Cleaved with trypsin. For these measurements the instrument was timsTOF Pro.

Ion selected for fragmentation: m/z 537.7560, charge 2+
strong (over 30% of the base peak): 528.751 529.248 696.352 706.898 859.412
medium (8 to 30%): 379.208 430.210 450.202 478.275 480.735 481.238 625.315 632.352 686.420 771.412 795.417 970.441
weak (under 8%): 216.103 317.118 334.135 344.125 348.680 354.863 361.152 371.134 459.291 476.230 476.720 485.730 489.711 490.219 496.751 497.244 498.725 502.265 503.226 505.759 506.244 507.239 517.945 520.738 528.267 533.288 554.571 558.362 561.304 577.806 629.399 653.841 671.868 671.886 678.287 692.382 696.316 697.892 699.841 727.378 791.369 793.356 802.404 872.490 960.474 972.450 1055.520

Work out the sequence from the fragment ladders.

The precursor has m/z 537.7560 and charge 2+, which gives a neutral mass of 1073.497 Da.

y ladder (C-terminus first), start = water + proton (19.018):
y 379.208: +360.190 = unidentified residues
y 478.275: +99.067 = V
y 625.315: +147.040 = M(+15.99)
y 696.352: +71.037 = A
y 859.412: +163.060 = Y
y 960.474: +101.062 = T
Last y ion to whole peptide (MH+): 114.03 = N

b ions read from the N-terminal end; the starting point is a proton (1.007):
b 450.202: +449.195 = unidentified residues
b 696.316: +246.114 = a gap that may be M(+15.99) + V (this step gives no order)
From the end of the b ladder to the whole peptide (MH+, less water): 360.18 = unidentified residues

Sequence with mass gaps: NTYAM[Oxidation]V[360.190 Da].

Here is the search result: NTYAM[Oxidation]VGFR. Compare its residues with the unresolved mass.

Gap 360.190 -> GFR (360.191)
Its calculated mass is 1073.496 Da, and the precursor gives 1073.497.

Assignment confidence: 99%
Assignments: y6 = 696.352, y7 = 859.412, prec-17^2+ = 529.248, prec-18^2+ = 528.751, y5 = 625.315, y4 = 478.275, y3 = 379.208, y6-64 = 632.352, y7-64 = 795.417, y7^2+ = 430.210, b4 = 450.202, y8^2+ = 480.735, b3-18 = 361.152, prec-64^2+ = 505.759, y8 = 960.474, y6^2+ = 348.680, b6-18 = 678.287, b6 = 696.316